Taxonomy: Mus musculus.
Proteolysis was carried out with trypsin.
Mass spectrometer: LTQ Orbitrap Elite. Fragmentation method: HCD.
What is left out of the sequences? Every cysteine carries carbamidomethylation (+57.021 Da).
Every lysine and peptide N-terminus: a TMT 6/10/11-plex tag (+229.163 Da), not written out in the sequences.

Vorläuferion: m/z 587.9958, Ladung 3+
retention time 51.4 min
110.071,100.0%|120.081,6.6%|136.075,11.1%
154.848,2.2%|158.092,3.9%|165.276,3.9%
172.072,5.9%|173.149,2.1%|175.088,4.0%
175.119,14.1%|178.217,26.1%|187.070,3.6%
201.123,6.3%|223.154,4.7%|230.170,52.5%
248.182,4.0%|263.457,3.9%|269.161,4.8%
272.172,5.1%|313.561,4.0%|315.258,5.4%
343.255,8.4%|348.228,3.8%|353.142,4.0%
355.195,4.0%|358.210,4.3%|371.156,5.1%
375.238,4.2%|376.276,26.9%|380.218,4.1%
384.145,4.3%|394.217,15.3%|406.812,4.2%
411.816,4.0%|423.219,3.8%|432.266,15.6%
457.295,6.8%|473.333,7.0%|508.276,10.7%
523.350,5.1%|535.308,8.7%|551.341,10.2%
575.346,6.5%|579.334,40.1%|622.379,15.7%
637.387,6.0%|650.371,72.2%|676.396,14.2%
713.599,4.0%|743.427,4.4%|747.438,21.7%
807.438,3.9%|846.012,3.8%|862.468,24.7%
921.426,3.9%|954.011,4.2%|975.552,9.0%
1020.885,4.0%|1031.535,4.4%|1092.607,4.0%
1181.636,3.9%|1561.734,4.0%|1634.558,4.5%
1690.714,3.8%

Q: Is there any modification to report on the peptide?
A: None to report.

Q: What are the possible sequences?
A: TTFAHLDATTVLSR
P(correct): 99%

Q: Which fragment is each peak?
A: 110.07 imm. H, 120.08 imm. F, 158.09 y(1)-17, 175.12 y(1), 187.07 int DA, 201.12 int TV, 230.17 whole tag, 358.21 y(3)-17, 375.24 y(3), 394.22 b(5)(2+), 423.22 y(8)-17(2+), 432.27 b(2), 508.28 b(7)(2+), 551.34 a(3), 575.35 y(5), 579.33 b(3), 622.38 a(4), 650.37 b(4), 676.40 y(6), 747.44 y(7), 862.47 y(8), 975.55 y(9)

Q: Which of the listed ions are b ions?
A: b2, b3, b4, b5 and b7.